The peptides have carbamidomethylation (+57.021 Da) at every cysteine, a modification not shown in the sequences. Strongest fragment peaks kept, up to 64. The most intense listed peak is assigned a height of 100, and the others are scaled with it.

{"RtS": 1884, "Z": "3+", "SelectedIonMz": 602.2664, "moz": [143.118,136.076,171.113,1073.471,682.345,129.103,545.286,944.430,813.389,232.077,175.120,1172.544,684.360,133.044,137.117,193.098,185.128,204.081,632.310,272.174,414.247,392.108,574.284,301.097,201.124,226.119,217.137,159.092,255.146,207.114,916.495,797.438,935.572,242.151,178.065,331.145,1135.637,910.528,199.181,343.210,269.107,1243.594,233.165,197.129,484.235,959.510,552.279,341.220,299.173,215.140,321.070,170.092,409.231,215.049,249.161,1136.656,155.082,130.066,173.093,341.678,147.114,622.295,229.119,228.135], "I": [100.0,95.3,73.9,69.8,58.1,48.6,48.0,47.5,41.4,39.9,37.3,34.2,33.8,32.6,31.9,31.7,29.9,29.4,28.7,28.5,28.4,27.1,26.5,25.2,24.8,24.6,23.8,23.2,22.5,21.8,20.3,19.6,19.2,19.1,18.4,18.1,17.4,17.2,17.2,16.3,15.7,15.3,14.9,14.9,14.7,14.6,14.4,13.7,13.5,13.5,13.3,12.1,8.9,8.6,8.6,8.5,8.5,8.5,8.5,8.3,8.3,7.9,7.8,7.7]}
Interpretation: GLACCAVEMMHMAAPR [very high, 99%]
Theoretical neutral mass: 1803.7711 Da; Mass error: +3.5 ppm; Explained intensity: 44%; Protein match: NADH dehydrogenase [ubiquinone] iron-sulfur protein 7, mitochondrial (NDUFS7, O75251); Order not fixed by the main ion series: G1-L2
Marked peaks:
y1	175.120
y2	272.174
y3	343.210
y4	414.247
y5	545.286
y6	682.345
y6(2+)	341.678
y7	813.389
y8	944.430
y9	1073.471
y10	1172.544
y11(2+)	622.295
b2	171.113
b3	242.151
y2-17	255.146
a2	143.118
CAV internal	331.145
ACC internal	392.108
C(cam) immonium	133.044

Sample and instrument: Sample from Homo sapiens. Sample conditions: material: cultured colon cancer cells; method: Q Exactive LC-MS/MS. Note that fragmentation was by HCD.